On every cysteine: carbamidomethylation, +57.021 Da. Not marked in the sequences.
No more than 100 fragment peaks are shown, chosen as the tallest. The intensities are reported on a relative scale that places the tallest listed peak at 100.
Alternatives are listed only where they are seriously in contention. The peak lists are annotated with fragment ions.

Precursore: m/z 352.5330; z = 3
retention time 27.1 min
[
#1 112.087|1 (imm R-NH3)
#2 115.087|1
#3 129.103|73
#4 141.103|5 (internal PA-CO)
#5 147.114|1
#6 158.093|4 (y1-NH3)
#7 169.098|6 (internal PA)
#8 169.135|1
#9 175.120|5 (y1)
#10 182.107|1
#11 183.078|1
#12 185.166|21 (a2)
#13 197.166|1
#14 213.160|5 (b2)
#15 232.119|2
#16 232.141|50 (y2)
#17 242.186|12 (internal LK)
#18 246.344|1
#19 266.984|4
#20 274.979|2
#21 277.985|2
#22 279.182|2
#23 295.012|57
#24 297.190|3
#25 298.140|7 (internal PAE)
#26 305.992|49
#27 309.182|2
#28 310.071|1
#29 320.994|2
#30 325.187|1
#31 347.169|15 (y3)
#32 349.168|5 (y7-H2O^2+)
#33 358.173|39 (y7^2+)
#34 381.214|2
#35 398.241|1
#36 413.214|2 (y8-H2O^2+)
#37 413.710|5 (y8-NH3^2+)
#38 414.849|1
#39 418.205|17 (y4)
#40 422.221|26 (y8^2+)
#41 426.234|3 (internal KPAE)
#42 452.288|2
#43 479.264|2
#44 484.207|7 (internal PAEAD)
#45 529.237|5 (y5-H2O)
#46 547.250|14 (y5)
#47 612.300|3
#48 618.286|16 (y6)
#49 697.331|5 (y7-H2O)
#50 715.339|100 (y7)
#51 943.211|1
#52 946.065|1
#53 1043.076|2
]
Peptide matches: {"VLKPAEADGR": 0.99}
Modified residues: none; Molecular formula: C45H78N14O15; Mass error: +0.1 ppm; Explained intensity: 63%; From protein: Interleukin-31 receptor subunit alpha (IL31RA, Q8NI17); Measured neutral mass: 1054.577 Da; Residues the ladder does not order: V1-L2

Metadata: The analysed material came from Homo sapiens. Proteolysis was carried out with trypsin. The fragments were produced by HCD.